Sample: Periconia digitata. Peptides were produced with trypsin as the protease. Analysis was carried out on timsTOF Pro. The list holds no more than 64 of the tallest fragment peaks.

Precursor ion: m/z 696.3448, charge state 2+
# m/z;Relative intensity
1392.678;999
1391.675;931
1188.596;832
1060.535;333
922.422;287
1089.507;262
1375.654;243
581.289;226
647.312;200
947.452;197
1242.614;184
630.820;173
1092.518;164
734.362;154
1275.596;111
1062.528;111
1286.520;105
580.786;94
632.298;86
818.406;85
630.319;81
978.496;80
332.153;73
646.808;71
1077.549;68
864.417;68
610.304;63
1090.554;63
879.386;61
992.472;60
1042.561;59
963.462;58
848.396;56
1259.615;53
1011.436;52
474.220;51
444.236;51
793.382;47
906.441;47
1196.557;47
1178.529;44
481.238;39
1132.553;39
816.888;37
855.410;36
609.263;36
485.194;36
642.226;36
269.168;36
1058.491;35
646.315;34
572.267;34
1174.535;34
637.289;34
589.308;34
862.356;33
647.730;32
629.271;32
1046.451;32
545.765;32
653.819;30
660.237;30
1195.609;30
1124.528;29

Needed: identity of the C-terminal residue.
That is asparagine (N).

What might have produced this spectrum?
VPALDNHAELQAN (99%)

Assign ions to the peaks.
332.15 [y3]; 474.22 [b9²⁺]; 610.30 [b6]; 630.32 [b12²⁺]; 646.81 [y12²⁺]; 818.41 [b8]; 879.39 [y8-NH3]; 947.45 [b9]; 1011.44 [y9]; 1060.54 [b10]; 1124.53 [y10]; 1178.53 [y11-NH3]; 1188.60 [b11]; 1242.61 [b12-NH3]; 1259.62 [b12]; 1275.60 [y12-NH3]; 1391.68 [p]; 1392.68 [p M+1]

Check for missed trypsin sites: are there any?
No site was missed.

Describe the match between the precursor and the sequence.
The calculated value is m/z 696.3493, and the resulting error is -6.5 ppm.

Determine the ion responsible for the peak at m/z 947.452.
You are looking at b9 at m/z 947.452, which corresponds to the first 9 residues (VPALDNHAE), charge 1+.